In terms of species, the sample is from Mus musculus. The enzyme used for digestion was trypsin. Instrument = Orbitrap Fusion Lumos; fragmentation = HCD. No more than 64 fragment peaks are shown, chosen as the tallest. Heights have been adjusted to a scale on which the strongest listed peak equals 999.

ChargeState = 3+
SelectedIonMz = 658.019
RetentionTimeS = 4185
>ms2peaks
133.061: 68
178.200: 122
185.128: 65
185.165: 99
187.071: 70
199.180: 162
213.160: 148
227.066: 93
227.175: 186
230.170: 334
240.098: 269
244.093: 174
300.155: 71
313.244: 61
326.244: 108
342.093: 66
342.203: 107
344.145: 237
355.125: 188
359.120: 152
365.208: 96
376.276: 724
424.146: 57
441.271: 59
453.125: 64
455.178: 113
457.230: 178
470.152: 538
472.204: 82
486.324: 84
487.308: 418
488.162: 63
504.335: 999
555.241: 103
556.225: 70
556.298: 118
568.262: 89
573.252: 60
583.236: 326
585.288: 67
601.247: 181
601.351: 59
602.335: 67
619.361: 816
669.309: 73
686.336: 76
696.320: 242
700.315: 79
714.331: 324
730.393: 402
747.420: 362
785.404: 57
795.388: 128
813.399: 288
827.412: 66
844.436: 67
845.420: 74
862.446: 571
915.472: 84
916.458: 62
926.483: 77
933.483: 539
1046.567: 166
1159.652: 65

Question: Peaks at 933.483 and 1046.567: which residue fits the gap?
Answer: The residue mass of leucine or isoleucine (L/I) is 113.084, which matches the gap of 113.084.

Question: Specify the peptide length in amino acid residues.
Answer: Peptide length = 15 residues.

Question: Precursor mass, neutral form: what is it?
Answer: That works out to 1971.035 Da: (m/z − 1.00728) × 3.

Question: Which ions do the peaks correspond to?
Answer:
185.128 int(LA)
185.165 int(LV-CO)
187.071 int(AD)
199.180 int(LL-CO)
213.160 int(LV)
227.175 int(LL)
230.170 whole tag
240.098 b2-H2O
244.093 int(QD)
300.155 int(LAD)
326.244 int(LLV)
342.203 int(DLL)
344.145 int(DDL)
355.125 b3-H2O
359.120 int(QDD)
365.208 y4-H2O++
376.276 y1
441.271 int(DLLV)
457.230 int(DDLL)
470.152 b4-H2O
472.204 int(QDDL)
486.324 y2-H2O
487.308 y2-NH3
488.162 b4
504.335 y2
573.252 a5
583.236 b5-H2O
601.247 b5
601.351 y3-H2O
602.335 y3-NH3
619.361 y3
686.336 a6
696.320 b6-H2O
714.331 b6
730.393 y4-NH3
747.420 y4
785.404 a7
795.388 b7-H2O
813.399 b7
844.436 y5-H2O
845.420 y5-NH3
862.446 y5
915.472 y6-H2O
916.458 y6-NH3
926.483 b8
933.483 y6
1046.567 y7
1159.652 y8

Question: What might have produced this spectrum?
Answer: EQDDLLVLLADQDQK(tmt) (99%)

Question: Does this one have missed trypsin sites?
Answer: None were missed.

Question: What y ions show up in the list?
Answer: y1, y2, y3, y4, y5, y6, y7 and y8.

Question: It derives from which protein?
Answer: General vesicular transport factor p115 (Uso1, Q9Z1Z0), residues 905 to 919.

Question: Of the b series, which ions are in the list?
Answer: b4, b5, b6, b7 and b8.